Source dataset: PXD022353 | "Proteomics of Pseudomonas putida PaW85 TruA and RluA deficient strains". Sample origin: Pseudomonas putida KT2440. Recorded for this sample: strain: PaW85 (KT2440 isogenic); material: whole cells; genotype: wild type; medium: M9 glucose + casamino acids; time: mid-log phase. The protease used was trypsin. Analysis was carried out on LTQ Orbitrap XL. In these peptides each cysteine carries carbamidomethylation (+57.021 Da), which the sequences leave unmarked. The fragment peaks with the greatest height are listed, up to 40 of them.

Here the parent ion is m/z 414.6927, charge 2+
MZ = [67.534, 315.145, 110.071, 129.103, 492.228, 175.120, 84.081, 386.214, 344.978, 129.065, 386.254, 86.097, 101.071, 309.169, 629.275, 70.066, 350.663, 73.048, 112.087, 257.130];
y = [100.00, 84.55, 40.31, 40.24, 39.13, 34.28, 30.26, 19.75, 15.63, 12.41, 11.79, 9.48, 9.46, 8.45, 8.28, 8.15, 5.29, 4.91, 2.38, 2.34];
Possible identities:
* GAAHMADR (95%)
Molecular formula: C32H53N13O11S
Calculated monoisotopic mass: 827.3708 Da
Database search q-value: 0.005
Order not shown by the fragments: G1-A2, M5-D7
Labelled peaks: 101.071 = a(2), 110.071 = imm H, 112.087 = imm R-NH3, 129.065 = b(2), 175.120 = y(1), 315.145 = y(5)²⁺, 350.663 = y(6)²⁺, 492.228 = y(4), 629.275 = y(5)